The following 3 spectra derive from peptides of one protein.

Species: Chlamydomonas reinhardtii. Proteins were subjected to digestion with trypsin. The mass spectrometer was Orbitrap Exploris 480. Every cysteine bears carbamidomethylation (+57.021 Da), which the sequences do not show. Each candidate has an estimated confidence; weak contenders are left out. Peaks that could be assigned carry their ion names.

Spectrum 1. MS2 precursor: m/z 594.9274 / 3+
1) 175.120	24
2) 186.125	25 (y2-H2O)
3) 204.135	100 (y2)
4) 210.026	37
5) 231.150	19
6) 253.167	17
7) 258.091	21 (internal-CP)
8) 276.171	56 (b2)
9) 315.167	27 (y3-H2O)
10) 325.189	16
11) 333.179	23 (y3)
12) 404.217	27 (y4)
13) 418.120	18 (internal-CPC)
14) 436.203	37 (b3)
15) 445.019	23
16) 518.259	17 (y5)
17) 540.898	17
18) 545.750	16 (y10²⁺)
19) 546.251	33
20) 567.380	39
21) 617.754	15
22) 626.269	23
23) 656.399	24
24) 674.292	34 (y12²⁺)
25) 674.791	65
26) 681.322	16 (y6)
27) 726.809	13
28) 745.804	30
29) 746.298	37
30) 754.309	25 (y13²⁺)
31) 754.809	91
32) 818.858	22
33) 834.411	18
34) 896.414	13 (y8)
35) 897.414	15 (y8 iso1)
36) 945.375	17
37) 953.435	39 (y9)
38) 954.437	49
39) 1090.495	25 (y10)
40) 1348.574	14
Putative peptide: FKCPCHGSQYNAEGK
Probability correct: 0.99
Alternative assignments: none

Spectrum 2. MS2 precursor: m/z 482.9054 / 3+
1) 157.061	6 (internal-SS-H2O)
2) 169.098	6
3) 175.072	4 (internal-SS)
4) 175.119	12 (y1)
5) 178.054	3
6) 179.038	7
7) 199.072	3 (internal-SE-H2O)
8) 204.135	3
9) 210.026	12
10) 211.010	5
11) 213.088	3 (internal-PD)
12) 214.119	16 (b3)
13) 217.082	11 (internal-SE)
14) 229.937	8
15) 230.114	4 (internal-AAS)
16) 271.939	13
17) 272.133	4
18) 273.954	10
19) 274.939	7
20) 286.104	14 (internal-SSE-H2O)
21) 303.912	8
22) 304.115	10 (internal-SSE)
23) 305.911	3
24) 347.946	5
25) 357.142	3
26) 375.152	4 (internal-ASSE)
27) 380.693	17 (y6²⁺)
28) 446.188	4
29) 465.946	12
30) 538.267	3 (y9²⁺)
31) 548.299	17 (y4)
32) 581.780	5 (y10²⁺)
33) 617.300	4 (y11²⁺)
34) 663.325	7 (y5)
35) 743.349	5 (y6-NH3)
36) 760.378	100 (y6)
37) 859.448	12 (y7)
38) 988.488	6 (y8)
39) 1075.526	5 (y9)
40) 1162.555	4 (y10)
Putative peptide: AAAASSEVPDMNKR
Probability correct: 0.99
Alternative assignments: none

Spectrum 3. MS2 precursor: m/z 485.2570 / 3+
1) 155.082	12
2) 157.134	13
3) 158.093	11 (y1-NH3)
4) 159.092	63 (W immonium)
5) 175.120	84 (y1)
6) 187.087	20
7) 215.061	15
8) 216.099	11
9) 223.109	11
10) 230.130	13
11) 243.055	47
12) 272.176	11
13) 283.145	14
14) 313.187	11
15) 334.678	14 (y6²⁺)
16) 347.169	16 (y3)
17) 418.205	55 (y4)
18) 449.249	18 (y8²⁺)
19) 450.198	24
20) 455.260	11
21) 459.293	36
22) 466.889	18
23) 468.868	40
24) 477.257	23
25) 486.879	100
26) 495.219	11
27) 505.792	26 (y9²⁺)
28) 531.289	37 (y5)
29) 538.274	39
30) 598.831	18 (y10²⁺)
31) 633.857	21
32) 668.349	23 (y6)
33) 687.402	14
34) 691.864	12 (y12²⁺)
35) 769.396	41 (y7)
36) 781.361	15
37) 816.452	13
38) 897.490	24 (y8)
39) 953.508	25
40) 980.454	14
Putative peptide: AGEWLKTHLAGDR
Probability correct: 0.99
Alternative assignments: none
Probable second peptide in the scan: YSQAAGPSLIHEVEPSKK, 4+, precursor 486.01. Ions: b4 450.198, y4 459.293, y6 687.402, y7 816.452, y8 953.508

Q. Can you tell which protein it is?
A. Cytochrome b6-f complex iron-sulfur subunit, chloroplastic (petC, P49728).

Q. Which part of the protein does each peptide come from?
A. AAAASSEVPDMNKR (29-42), AGEWLKTHLAGDR (92-104), FKCPCHGSQYNAEGK (150-164).

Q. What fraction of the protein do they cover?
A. 42 of its 206 residues (20%).